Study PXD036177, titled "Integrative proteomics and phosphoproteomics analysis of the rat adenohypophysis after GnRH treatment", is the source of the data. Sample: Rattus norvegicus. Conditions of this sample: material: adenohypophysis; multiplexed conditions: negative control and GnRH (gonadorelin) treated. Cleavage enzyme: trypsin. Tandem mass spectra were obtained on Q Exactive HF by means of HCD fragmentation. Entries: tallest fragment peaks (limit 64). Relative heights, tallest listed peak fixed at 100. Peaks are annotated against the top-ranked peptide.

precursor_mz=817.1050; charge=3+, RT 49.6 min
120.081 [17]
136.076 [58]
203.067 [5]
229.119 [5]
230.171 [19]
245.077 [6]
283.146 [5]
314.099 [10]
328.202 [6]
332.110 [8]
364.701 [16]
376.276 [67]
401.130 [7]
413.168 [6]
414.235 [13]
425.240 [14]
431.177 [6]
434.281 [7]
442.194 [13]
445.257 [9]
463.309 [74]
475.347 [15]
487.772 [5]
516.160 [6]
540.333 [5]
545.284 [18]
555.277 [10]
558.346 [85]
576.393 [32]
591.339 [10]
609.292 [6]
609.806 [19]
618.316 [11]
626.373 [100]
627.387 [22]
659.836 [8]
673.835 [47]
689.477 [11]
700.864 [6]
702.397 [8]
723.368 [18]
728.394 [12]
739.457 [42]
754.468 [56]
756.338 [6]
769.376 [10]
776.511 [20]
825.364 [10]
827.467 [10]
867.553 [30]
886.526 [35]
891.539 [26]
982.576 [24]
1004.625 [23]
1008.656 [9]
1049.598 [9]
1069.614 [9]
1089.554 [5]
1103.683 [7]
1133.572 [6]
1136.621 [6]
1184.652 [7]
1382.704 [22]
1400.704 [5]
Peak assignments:
y1	376.276
y2	463.309
y3	626.373
y4	739.457
y5	886.526
y6	1049.598
y7	1136.621
b2	445.257
b3	558.346
b5	754.468
b6	867.553
b7	982.576
b8	1069.614
b11	1400.704
b3-H2O	540.333
b11-H2O	1382.704
int DS	203.067
int LD	229.119
int DE	245.077
int SDE-H2O	314.099
int SDE	332.110
int PVLD	425.240
int LDSD	431.177
imm F	120.081
imm Y	136.076
intact tag	230.171
Peptide: (tmt)-NTLPVLDSDESYFLYSK(tmt)
Confidence: 99%
Formula: C107[13C]8H175N21[15N]2O35; Intensity explained: 60%